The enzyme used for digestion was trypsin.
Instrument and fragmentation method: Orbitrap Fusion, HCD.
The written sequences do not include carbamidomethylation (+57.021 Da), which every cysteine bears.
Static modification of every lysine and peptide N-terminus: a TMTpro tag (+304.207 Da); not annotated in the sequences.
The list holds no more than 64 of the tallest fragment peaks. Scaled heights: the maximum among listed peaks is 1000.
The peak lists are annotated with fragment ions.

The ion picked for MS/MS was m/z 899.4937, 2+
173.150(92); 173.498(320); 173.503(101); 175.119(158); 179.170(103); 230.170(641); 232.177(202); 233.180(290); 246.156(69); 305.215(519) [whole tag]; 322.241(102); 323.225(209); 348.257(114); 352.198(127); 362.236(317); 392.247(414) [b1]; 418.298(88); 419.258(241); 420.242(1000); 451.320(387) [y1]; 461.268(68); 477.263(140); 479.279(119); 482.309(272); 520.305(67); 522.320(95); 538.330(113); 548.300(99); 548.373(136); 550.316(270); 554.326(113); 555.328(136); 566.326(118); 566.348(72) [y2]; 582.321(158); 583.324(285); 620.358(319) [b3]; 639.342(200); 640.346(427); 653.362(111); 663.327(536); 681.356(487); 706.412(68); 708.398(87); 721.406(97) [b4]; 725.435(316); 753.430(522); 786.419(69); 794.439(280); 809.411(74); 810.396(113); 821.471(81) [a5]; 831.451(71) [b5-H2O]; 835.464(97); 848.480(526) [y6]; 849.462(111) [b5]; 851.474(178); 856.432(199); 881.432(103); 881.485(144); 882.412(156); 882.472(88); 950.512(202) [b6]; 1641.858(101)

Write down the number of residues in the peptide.
Number of residues: 12.

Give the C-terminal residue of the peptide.
Residue: lysine (K).

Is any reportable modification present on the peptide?
None.

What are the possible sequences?
SIDTQTPGGADK
Match confidence: confident

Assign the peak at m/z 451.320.
m/z 451.320 is y1: the last residue (K), charge 1+.